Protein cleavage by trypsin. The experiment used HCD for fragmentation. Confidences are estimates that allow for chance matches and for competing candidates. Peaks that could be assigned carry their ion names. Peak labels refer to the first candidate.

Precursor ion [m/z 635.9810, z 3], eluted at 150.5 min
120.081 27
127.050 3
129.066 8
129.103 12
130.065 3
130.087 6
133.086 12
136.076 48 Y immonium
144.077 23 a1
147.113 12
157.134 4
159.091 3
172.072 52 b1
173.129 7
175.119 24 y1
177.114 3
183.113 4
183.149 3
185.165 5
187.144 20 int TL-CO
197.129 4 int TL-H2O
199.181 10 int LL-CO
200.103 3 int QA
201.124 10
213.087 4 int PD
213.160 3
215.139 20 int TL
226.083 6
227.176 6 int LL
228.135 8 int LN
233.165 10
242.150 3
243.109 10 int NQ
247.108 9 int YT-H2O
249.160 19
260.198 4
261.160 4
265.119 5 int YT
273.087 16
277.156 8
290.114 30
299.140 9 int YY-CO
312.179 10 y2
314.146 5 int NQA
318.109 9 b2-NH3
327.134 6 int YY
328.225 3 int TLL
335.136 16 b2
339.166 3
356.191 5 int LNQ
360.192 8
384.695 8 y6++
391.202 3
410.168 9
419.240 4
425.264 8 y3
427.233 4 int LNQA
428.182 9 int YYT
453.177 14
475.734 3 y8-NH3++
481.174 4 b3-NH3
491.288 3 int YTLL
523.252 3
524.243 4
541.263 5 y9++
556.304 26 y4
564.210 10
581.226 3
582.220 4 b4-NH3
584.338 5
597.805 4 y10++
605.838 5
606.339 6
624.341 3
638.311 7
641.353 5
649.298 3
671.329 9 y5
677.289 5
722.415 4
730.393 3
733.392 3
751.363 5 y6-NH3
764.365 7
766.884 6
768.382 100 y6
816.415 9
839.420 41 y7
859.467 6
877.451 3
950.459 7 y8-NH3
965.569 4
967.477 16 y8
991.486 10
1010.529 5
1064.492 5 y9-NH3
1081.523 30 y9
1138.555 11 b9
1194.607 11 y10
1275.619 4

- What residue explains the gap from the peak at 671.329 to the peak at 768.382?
  Measured gap 97.053 versus residue mass 97.053: a match to proline (P).

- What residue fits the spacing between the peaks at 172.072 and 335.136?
  The gap comes to 163.064. The residue that fits is tyrosine (Y), residue mass 163.063.

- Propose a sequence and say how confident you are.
  [+43.0058]-QYYTLLNQAPDMLHR
Estimated confidence: 99%

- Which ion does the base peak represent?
  The annotation at m/z 768.382 is y6, which stands for the last 6 residues (PDMLHR), charge 1+.

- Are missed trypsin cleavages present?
  There are none.